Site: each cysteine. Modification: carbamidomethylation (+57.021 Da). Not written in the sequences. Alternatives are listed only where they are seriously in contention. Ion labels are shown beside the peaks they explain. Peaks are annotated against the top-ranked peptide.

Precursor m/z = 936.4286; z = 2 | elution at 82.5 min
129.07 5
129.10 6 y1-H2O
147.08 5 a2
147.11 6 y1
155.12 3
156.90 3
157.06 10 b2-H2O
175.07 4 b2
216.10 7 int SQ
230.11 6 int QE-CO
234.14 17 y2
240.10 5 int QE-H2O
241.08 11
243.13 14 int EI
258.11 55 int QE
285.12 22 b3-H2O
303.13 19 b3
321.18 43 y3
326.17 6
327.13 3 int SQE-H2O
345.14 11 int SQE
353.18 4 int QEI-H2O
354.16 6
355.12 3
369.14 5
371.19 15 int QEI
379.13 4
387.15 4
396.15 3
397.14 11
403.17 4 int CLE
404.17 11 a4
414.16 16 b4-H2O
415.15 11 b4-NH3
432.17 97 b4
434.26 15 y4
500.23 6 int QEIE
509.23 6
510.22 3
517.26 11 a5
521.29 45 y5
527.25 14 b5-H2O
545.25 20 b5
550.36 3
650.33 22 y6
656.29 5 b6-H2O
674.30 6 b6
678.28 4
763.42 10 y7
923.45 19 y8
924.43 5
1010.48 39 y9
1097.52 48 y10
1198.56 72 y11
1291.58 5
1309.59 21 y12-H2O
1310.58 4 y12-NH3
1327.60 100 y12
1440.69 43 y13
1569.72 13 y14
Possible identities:
* SSQEIETSSCLESLSSK (0.99)
Modified residues: only the fixed ones
Molecular formula: C74H126N20O34S
Theoretical neutral mass: 1870.8466 Da
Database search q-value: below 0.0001
Protein's organism: Mus musculus
Observed mass: 1870.843 Da

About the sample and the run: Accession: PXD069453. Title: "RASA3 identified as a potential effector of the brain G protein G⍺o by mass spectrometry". The biological material was derived from Mus musculus. Peptides were produced with trypsin as the protease. The mass spectrometer was Q Exactive Plus.